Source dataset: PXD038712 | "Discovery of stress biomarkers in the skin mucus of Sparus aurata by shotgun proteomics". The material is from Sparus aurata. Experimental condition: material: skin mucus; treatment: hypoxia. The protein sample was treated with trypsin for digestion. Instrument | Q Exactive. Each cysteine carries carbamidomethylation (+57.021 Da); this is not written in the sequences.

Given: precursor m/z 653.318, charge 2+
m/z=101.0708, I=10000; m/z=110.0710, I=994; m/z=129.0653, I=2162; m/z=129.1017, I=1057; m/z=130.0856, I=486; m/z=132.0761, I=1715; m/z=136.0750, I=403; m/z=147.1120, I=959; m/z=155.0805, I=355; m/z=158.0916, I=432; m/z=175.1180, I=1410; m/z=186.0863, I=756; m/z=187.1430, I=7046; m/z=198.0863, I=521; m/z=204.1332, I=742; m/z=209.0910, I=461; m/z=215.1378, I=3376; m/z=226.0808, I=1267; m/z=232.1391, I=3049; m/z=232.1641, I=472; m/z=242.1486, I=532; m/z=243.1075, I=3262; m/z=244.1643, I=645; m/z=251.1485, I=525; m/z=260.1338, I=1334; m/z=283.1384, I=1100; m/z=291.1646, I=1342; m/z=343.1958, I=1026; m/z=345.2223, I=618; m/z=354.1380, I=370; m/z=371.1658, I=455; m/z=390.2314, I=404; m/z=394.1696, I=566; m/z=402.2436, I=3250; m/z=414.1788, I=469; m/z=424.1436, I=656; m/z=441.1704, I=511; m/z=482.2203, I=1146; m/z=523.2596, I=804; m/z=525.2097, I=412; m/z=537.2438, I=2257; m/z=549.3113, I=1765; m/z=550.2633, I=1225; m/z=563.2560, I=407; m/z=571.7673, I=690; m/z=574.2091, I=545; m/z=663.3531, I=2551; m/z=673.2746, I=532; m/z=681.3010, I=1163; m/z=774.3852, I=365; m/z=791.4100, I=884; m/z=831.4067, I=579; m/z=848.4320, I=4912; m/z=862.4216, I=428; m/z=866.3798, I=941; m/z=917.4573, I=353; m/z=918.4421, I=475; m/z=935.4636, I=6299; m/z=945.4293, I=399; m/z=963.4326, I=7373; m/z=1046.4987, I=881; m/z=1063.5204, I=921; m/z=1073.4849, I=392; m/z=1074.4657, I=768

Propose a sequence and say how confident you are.
#1 GANQSGQNFGLGR	99%

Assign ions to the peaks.
a2	101.0708
b2	129.0653
y1-NH3	158.0916
y1	175.1180
int AN	186.0863
b3-NH3	226.0808
y2	232.1391
b3	243.1075
y3	345.2223
b4-NH3	354.1380
b4	371.1658
y4	402.2436
b5-NH3	441.1704
y10-H2O++	523.2596
y5	549.3113
y6	663.3531
y7-NH3	774.3852
y7	791.4100
y8-NH3	831.4067
y8	848.4320
y9-H2O	917.4573
y9-NH3	918.4421
y9	935.4636
y10-NH3	1046.4987
y10	1063.5204

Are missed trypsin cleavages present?
None.

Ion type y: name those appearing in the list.
y1, y2, y3, y4, y5, y6, y7, y8, y9 and y10.

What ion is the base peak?
Peak at m/z 101.0708, assigned a2: the first 2 residues (GA), charge 1+, minus CO.

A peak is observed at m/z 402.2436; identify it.
mz=402.2436; ion=y4; description=the last 4 residues (GLGR), charge 1+